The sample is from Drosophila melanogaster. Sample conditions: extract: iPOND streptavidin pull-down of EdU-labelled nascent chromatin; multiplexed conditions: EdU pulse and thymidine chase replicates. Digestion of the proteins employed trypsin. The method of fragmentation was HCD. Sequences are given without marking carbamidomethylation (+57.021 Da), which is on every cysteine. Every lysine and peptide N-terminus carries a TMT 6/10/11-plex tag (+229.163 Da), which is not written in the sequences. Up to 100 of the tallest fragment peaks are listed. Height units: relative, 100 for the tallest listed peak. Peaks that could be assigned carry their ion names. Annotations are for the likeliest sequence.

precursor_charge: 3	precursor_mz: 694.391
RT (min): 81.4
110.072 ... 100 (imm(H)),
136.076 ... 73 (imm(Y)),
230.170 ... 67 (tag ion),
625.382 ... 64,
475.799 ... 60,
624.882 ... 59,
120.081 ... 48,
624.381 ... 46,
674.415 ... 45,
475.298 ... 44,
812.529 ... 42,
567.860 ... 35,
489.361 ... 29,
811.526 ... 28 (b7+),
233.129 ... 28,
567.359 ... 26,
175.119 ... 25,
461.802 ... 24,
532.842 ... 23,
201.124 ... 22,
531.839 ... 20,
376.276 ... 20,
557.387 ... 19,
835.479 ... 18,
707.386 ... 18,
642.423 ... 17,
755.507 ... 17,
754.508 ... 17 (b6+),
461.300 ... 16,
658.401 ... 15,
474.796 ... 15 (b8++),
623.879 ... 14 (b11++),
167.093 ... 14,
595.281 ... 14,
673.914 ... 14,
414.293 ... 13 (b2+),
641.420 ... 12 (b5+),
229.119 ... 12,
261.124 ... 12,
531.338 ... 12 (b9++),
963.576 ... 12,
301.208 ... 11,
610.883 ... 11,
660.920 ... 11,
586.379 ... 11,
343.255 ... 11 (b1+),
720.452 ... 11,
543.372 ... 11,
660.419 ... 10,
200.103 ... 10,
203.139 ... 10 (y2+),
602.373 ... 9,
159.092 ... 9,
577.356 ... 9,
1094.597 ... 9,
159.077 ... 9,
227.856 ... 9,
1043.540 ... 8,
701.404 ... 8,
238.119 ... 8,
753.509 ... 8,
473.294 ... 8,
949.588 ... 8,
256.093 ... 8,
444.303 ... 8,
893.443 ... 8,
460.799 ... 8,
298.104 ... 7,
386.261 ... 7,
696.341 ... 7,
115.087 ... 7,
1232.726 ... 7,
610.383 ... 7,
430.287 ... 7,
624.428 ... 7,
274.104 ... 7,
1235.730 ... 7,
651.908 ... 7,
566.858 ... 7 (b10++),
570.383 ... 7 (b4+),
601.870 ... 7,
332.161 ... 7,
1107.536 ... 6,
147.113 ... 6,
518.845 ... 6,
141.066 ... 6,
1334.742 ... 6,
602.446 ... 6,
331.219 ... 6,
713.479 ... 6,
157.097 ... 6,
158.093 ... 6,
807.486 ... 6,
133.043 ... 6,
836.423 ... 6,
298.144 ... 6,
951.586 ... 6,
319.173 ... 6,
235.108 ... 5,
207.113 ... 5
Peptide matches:
  LAVGAIGHLANVPYASDLA: 0.99
PTMs: only the fixed ones
Elemental formula: C92[13C]4H154N23[15N]O27
Theoretical neutral mass: 2080.1520 Da
Matched intensity: 23%
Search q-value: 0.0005
Organism: Drosophila melanogaster
Observed mass: 2080.151 Da
Order taken from the database: V3-G4, V12-D17, L18-A19